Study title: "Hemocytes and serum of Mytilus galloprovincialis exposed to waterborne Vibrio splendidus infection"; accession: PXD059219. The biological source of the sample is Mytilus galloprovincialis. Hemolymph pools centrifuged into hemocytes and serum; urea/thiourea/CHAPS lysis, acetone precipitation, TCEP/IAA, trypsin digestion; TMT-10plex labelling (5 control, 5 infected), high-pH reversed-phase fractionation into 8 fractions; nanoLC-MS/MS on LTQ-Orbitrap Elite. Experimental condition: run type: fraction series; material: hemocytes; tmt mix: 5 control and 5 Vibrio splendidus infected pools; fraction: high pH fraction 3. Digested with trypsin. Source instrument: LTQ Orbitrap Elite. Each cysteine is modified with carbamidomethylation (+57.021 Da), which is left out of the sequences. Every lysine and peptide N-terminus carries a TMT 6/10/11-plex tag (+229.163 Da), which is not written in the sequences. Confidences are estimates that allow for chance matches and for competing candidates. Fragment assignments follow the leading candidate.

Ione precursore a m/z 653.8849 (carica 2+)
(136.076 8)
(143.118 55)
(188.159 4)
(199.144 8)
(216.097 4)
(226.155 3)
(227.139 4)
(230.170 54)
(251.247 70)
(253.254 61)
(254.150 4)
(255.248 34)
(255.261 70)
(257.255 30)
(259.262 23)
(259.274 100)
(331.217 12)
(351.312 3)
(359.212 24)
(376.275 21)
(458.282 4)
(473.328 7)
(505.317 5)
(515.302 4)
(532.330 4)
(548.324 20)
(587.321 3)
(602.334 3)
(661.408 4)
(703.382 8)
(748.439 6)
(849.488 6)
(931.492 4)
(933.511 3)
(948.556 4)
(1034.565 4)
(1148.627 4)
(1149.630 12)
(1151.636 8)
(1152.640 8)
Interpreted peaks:
y1+ +K	376.28
y2+ +E	505.32
y6+	849.49
y7+ +V	948.56
b1+ +E	359.21
b2+ +V	458.28
b3+ +G	515.30
b4+ +S	602.33
b5+ +T	703.38
b7+ +VE	931.49
a1+	331.22
cleaved tag	230.17
Plausible peptides:
1. EVGSTVEK: probable, 90%
Formula: C51[13C]8H101N11[15N]2O19; Calculated mass: 1305.7546 Da; Error: +0.5 ppm; Matched intensity: 21%; Bonds covered: 7 of 7; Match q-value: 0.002; Source protein: Uncharacterized protein (MGAL_10B091645, A0A8B6GPV5); Location: 484-491; Species: Mytilus galloprovincialis; Measured neutral mass: 1305.755 Da